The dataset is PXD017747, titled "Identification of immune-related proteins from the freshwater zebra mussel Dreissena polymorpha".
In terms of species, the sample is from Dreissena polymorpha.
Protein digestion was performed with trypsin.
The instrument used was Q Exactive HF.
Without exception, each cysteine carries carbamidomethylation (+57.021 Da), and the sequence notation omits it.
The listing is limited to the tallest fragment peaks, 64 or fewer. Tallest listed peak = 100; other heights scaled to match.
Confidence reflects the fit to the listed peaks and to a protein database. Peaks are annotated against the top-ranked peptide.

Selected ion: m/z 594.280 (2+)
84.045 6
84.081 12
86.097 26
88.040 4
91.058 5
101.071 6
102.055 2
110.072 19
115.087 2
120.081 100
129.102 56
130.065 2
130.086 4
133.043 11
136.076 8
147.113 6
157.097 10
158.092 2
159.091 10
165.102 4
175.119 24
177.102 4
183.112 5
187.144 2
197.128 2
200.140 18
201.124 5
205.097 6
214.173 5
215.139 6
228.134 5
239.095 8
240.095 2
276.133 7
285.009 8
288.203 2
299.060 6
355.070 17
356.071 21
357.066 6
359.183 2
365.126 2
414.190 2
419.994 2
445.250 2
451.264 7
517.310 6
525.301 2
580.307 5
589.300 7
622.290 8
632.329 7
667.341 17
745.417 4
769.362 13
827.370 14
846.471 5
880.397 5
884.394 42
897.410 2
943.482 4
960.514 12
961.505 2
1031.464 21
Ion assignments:
175.12 y(1)
288.20 y(2)
451.26 y(3)
580.31 y(4)
667.34 y(5)
827.37 y(6)
414.19 y(6)^2+
884.39 y(7)
1031.46 y(8)
157.10 b(2)
158.09 y(1)-NH3
129.10 a(2)
177.10 internal FG-CO
205.10 internal FG
365.13 internal FGC
84.05 imm E-H2O
86.10 imm L/I
102.06 imm E
120.08 imm F
133.04 imm C(cam)
136.08 imm Y
Best hit: GVFGCSEYIR, secure, 99%
Calculated monoisotopic mass: 1186.5441 Da | Cleavages seen: 8 of 9 | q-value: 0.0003 | Protein: Uncharacterized protein (DPMN_001314, A0A9D4MH27) | Observed mass: 1186.545 Da | Order taken from the database: G1-V2
Apparently also in the isolation window: NLNTLDLAGTR [z=2] - b(2) 228.13, y(5) 517.31, y(7) 745.42, y(8) 846.47, y(9) 960.51